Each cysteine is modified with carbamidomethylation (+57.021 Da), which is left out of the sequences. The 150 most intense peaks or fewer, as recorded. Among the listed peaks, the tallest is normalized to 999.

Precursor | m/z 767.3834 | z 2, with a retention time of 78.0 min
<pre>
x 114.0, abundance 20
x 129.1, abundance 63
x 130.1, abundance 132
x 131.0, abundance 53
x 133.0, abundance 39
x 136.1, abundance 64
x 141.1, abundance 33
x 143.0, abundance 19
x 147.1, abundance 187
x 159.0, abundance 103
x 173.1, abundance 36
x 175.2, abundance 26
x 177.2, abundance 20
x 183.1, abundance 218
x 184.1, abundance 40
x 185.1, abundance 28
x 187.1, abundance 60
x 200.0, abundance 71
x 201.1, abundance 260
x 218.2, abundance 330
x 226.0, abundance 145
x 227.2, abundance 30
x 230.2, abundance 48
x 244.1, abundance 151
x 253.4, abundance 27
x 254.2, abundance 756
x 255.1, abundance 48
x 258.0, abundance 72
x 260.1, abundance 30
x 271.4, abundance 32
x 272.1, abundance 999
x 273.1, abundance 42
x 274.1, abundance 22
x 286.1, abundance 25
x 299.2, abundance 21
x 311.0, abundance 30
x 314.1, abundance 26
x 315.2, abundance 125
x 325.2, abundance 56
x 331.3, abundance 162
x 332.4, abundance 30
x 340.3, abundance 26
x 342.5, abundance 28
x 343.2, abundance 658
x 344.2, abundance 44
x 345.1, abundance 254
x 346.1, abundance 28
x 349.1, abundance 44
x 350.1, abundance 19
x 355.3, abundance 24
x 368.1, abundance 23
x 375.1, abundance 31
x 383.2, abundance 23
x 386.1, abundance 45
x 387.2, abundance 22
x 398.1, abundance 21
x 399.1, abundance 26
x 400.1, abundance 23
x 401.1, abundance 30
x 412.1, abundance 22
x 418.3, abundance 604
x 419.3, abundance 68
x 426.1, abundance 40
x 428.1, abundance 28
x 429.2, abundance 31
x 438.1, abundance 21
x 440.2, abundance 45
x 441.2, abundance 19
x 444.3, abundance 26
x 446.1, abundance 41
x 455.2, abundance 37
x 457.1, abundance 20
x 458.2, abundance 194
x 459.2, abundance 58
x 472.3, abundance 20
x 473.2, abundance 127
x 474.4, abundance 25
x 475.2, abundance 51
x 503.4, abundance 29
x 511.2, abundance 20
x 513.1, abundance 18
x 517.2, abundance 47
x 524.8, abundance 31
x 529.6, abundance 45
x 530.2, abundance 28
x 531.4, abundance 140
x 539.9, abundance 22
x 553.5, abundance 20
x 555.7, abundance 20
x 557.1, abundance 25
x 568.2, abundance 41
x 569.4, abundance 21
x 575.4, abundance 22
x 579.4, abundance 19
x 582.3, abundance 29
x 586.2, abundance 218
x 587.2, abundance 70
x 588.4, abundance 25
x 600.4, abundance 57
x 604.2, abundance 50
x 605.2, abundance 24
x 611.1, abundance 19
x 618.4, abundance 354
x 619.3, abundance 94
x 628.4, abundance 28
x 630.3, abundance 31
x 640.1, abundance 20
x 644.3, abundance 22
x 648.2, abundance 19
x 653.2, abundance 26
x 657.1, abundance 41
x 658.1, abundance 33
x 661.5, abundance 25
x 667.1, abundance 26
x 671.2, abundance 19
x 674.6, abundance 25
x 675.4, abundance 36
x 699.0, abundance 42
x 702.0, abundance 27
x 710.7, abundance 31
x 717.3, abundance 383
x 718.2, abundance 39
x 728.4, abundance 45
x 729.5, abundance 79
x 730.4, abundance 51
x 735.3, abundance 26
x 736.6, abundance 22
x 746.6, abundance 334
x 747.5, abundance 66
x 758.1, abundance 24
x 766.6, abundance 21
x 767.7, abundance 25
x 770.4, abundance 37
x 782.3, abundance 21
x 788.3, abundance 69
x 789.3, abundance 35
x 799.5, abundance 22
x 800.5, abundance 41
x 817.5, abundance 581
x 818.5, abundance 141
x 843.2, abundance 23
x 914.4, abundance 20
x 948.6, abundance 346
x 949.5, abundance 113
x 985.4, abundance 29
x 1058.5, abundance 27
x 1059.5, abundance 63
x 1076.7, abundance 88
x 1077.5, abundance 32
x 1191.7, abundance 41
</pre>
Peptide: (ac)-ASAADQMAQSISLAK
Probability correct: 0.99
Other possibilities: -
Modifications: acetylation on the N-terminus
Theoretical neutral mass: 1532.7505 Da
Error: +1.2 ppm
Share of listed intensity explained: 70%
Cleavages seen: 14 of 14
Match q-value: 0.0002
Peak annotations: 114.0 b1+, 129.1 y1-H2O+, 130.1 y1-NH3+, 147.1 y1+, 173.1 a2+, 183.1 b2-H2O+, 201.1 b2+, 218.2 y2+, 244.1 a3+, 254.2 b3-H2O+, 272.1 b3+, 315.2 a4+, 325.2 b4-H2O+, 331.3 y3+, 343.2 b4+, 418.3 y4+, 419.3 y4+ isotope, 440.2 b5-H2O+, 458.2 b5+, 459.2 b5+ isotope, 531.4 y5+, 568.2 b6-H2O+, 569.4 b6-H2O+ isotope, 586.2 b6+, 587.2 b6+ isotope, 600.4 y6-H2O+, 618.4 y6+, 619.3 y6+ isotope, 717.3 b7+, 718.2 b7+ isotope, 728.4 y7-H2O+, 746.6 y7+, 747.5 y7+ isotope, 788.3 b8+, 789.3 b8+ isotope, 799.5 y8-H2O+, 800.5 y8-NH3+, 817.5 y8+, 818.5 y8+ isotope, 948.6 y9+, 949.5 y9+ isotope, 985.4 b10-H2O+, 1059.5 y10-NH3+, 1076.7 y10+, 1077.5 y10+ isotope, 1191.7 y11+

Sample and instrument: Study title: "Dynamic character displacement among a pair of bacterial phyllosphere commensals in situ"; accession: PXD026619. The study covers Rhizobium sp. Leaf68 and Sphingomonas sp. Leaf257. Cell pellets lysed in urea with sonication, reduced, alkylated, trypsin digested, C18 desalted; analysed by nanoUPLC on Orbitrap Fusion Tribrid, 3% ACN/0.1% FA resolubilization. Enzyme used for proteolysis: trypsin. Peptides were fragmented with HCD and the spectra were recorded on Orbitrap Fusion. Low-resolution MS/MS; allow 0.5 m/z on fragment masses.